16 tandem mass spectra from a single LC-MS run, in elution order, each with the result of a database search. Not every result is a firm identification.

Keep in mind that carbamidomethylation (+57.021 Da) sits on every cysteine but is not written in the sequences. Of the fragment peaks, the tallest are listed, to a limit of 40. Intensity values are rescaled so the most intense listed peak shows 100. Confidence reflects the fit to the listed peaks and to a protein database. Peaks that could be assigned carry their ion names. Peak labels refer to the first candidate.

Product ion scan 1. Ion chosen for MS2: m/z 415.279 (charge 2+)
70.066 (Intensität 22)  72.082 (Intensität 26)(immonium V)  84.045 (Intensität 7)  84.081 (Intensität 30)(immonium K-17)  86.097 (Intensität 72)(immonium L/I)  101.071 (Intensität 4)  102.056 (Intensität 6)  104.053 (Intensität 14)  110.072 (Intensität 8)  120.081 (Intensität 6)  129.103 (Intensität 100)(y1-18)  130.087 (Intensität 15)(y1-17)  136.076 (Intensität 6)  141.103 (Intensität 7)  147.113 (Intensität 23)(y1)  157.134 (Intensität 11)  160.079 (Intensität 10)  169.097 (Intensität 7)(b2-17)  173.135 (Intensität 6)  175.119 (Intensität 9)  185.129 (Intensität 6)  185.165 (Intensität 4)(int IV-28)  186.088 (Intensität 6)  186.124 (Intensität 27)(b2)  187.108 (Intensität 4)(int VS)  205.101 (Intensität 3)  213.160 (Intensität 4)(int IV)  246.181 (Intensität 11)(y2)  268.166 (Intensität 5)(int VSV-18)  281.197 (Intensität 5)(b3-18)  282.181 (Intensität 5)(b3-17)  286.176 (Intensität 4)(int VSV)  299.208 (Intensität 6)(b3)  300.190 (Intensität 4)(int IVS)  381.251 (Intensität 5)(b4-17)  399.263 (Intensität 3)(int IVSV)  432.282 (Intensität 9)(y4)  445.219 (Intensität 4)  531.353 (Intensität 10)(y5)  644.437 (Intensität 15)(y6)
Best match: GKIVSVVK
Confidence: 99%

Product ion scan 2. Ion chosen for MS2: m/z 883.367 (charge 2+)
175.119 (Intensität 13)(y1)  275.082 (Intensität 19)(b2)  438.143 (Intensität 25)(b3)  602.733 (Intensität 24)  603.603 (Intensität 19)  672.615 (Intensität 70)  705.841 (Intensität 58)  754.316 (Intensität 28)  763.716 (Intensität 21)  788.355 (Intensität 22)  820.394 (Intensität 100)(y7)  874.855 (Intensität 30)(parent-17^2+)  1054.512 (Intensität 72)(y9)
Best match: CNYNCPHPNEASFR
Confidence: 90%

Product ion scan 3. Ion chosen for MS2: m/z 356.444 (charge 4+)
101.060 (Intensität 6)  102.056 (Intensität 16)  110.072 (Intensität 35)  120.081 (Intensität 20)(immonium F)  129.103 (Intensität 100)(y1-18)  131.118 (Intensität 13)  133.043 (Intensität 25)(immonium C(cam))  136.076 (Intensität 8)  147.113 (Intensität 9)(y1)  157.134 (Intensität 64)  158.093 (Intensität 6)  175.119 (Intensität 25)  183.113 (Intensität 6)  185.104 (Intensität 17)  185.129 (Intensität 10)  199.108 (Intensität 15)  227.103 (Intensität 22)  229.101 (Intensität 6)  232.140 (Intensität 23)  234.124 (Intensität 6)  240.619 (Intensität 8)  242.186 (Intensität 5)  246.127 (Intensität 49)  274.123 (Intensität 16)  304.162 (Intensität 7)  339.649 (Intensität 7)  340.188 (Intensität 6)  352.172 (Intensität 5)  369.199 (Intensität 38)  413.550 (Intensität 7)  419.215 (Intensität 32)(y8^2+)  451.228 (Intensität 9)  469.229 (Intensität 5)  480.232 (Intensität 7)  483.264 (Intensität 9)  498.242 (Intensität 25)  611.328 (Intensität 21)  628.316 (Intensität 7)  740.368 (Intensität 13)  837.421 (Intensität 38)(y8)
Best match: KVVVCDNGTGFVK
Confidence: 35%

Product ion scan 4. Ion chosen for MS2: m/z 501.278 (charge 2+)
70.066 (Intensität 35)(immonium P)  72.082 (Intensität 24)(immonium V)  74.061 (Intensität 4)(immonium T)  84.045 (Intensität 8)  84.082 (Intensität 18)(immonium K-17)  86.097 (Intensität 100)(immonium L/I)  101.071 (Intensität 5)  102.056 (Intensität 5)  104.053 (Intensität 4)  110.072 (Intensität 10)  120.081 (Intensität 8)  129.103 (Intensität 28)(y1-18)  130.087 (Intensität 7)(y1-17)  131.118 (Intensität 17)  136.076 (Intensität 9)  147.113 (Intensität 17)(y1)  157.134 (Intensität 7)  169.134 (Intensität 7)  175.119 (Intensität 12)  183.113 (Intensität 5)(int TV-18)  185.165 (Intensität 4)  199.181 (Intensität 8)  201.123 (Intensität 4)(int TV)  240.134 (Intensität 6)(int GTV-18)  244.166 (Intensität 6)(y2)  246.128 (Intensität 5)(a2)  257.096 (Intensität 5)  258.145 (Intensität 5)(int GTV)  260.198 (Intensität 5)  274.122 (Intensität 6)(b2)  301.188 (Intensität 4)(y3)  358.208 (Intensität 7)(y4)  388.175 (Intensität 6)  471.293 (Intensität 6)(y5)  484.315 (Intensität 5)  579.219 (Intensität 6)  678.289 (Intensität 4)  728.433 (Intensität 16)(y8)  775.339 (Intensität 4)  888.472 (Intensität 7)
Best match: LCGTVLGGPK
Confidence: 99%

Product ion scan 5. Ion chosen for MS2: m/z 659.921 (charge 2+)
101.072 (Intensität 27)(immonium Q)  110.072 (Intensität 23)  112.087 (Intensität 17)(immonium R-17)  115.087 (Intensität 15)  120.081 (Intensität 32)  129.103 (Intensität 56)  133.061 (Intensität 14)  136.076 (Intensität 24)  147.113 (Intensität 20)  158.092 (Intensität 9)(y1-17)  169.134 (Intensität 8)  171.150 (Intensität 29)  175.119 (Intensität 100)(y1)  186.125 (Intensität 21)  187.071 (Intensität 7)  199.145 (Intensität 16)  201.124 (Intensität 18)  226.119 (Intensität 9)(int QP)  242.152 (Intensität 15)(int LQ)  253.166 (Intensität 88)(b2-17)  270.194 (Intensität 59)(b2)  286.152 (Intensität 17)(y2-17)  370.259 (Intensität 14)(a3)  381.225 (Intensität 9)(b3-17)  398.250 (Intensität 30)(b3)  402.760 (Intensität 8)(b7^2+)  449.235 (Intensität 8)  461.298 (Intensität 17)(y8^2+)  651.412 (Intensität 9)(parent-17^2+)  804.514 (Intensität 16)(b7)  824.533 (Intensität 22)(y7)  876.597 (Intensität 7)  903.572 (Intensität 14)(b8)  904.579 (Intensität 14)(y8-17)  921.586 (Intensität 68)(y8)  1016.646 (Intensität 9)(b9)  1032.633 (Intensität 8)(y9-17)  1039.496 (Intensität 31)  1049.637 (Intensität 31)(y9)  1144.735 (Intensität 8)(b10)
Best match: LRQPPVIVLQR
Confidence: 99%

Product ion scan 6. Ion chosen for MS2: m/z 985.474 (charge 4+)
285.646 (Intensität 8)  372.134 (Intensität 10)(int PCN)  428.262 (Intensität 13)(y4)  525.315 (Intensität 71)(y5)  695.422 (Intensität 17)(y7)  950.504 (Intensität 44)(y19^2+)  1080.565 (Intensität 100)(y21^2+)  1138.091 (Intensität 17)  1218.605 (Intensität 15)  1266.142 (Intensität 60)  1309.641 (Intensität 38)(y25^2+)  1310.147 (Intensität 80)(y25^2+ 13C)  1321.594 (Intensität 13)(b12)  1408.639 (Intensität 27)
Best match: GTAPEHGQQTWQSPCNPYSSGQRPSGLTYAGLPPVGR
Confidence: 60%

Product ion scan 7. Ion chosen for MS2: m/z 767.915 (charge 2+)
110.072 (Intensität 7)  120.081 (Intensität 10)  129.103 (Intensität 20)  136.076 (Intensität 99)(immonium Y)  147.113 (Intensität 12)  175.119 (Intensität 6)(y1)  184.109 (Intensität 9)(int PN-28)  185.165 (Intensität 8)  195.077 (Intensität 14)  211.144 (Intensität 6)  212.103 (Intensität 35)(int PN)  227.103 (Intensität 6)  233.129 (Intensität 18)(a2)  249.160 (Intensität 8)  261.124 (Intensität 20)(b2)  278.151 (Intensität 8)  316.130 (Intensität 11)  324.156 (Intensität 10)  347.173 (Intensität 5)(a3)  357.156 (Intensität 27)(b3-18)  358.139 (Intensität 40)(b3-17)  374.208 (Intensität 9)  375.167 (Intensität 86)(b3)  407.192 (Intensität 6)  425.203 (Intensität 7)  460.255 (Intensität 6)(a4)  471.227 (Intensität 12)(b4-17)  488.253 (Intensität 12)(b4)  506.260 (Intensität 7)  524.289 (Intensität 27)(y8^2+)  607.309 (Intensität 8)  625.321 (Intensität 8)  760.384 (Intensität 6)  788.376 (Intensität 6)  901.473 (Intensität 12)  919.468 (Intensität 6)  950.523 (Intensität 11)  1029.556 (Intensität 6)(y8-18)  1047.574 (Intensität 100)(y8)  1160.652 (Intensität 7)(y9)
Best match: YPNLTNKKCQIR
Confidence: 90%

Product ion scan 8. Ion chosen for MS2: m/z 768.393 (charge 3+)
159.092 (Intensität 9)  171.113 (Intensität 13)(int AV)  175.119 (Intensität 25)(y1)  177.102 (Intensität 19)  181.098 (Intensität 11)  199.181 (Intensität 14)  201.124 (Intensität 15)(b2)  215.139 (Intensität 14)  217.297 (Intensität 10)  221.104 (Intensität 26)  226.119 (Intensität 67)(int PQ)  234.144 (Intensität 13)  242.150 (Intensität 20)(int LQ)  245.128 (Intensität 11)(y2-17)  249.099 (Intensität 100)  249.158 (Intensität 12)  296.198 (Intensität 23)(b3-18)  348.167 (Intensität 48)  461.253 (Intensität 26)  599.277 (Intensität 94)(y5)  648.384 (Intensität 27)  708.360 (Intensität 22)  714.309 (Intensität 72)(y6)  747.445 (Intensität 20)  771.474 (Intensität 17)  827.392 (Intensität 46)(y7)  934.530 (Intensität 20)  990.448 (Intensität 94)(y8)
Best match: ISLLQSEFPQAVYIDSYSSR
Confidence: 90%

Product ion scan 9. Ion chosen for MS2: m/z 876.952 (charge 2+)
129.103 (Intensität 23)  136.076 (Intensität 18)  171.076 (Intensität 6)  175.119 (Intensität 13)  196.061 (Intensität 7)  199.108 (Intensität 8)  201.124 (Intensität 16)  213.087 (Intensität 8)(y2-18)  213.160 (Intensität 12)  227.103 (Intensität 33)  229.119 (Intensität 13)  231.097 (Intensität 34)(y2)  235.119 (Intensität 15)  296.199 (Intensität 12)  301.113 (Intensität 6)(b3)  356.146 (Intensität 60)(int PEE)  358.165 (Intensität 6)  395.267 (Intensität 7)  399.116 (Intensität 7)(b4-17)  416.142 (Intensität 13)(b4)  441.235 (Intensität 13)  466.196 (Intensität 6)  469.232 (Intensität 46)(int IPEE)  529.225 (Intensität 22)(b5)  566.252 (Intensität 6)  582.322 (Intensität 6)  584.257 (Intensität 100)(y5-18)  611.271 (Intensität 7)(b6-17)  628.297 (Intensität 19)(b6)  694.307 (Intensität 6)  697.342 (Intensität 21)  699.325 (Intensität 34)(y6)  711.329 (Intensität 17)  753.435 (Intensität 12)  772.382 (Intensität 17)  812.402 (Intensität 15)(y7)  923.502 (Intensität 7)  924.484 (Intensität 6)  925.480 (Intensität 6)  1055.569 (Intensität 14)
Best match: GNEDIVITVIPEEIDP
Confidence: 90%

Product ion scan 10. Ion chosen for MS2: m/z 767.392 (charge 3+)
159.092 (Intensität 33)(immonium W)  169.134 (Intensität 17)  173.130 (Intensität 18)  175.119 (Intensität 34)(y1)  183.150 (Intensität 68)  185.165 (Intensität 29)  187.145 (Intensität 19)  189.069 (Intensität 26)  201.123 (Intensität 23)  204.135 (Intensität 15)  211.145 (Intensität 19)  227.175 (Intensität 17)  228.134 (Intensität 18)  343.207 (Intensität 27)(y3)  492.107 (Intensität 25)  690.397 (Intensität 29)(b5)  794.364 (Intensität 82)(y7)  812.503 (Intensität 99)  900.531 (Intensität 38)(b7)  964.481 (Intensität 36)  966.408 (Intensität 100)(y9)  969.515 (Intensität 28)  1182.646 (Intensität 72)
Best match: KYWLVPIFSSLGDGCSFPAR
Confidence: 90%

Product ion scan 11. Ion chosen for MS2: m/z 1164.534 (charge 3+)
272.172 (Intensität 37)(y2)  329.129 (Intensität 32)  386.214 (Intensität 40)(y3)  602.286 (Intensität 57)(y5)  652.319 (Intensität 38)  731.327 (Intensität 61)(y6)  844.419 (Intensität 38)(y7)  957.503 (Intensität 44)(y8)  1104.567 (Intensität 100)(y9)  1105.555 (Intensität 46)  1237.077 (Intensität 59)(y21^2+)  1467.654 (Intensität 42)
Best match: LVCSVTDEDGPETHFDELEDVFLLETDNPR
Confidence: 90%

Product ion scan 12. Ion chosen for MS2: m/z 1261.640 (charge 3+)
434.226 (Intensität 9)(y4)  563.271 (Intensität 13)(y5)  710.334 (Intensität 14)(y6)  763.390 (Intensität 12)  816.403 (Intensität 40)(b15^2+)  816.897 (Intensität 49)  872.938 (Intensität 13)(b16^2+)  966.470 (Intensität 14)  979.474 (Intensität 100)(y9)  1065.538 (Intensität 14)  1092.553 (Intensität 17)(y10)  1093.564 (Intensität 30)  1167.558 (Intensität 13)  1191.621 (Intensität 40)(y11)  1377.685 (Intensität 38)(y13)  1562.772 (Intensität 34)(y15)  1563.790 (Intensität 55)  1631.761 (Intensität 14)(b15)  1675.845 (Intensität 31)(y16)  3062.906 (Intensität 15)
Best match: LGTIRPSSTVMNMNEIYTVLGQGEVLPTAFEASEK
Confidence: 90%

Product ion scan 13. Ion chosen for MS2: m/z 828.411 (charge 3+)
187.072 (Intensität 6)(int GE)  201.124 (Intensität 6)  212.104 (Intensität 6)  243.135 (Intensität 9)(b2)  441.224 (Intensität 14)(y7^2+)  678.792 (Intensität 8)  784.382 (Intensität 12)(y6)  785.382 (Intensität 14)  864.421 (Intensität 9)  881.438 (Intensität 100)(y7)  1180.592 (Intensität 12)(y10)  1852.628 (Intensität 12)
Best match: IEACMWGIGTAIGELPPYFMAR
Confidence: 60%

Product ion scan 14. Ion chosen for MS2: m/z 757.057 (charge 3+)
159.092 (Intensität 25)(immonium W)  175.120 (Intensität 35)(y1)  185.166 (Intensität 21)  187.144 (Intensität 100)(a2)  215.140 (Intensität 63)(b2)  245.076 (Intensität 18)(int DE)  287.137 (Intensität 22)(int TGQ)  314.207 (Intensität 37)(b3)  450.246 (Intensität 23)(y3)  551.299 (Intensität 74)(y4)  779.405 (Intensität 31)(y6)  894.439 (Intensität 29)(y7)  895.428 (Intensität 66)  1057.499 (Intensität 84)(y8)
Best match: TLVLTGQWEALYDEVTQFR
Confidence: 90%

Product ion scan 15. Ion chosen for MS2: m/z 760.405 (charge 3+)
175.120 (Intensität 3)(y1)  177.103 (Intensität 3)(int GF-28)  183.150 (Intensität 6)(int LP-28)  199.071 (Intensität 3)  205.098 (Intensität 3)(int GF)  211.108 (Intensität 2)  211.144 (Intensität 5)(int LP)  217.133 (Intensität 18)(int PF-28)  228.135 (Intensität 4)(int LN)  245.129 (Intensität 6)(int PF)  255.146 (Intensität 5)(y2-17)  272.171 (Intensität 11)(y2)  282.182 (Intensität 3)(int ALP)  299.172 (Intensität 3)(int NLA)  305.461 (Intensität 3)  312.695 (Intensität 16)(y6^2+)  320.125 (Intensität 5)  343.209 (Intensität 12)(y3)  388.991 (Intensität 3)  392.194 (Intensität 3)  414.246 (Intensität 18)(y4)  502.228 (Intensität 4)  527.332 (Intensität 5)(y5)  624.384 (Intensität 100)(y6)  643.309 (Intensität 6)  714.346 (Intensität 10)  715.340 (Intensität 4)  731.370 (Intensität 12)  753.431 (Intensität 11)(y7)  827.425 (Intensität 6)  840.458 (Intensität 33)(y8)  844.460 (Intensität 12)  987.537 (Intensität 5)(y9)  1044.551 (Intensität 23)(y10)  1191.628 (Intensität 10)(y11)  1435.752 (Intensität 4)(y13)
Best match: NGFLNLALPFFGFSEPLAAPR at M+1
Confidence: 90%

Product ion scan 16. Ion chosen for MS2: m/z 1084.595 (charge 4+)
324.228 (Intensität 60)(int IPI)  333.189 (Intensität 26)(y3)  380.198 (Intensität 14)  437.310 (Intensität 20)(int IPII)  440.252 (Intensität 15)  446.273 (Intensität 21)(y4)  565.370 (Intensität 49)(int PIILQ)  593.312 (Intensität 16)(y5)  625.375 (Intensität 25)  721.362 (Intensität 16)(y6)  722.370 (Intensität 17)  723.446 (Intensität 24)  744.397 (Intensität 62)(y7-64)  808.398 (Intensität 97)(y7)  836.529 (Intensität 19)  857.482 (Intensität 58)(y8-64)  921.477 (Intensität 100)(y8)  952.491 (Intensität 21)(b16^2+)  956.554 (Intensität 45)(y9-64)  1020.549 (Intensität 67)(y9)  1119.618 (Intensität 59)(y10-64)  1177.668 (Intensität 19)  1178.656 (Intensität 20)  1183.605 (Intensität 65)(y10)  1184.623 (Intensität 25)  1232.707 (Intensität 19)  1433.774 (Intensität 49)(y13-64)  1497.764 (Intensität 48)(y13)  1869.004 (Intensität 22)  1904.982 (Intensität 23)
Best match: GQYNTYPIKLFYTSNIPIILQSALVSNLYVISQM[Oxidation]LSAR
Confidence: 90%

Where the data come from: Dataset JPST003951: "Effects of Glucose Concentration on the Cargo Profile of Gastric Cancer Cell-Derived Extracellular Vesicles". Sample source (organism): Mus musculus. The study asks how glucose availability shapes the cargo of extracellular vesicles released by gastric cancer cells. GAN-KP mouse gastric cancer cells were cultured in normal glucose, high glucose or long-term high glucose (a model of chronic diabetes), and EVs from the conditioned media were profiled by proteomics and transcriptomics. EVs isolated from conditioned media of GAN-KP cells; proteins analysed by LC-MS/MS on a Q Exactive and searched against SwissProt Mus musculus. Experimental condition: strain: GAN-KP gastric cancer cells; material: extracellular vesicles from conditioned medium. Enzyme: trypsin. The data come from Q Exactive.